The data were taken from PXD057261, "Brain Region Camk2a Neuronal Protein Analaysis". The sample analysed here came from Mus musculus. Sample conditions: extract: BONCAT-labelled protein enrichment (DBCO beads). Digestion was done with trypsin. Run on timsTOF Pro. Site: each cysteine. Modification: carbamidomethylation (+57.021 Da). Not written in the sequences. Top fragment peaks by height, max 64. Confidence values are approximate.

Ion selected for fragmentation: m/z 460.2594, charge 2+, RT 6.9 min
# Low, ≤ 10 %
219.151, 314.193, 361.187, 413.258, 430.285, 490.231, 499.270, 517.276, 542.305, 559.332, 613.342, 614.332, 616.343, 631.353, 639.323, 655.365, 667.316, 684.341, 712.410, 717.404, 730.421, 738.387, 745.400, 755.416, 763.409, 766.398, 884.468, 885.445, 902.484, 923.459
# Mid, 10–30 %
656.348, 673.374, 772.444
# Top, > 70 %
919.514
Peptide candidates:
- FVNEVRR | 99%
Modified residues: none | Formula: C40H66N14O11 | Calculated monoisotopic mass: 918.5035 Da | Mass error: +0.8 ppm | Matched intensity: 79% | Precursor neutral mass: 918.504 Da | Stretches of unproven order: V5-R6
Fragment matches:
430.285 → y3
559.332 → y4
673.374 → y5
772.444 → y6
361.187 → b3
490.231 → b4
745.400 → b6
314.193 → y2-NH3
413.258 → y3-NH3
542.305 → y4-NH3
655.365 → y5-H2O
656.348 → y5-NH3
755.416 → y6-NH3
219.151 → a2
717.404 → a6
919.514 → p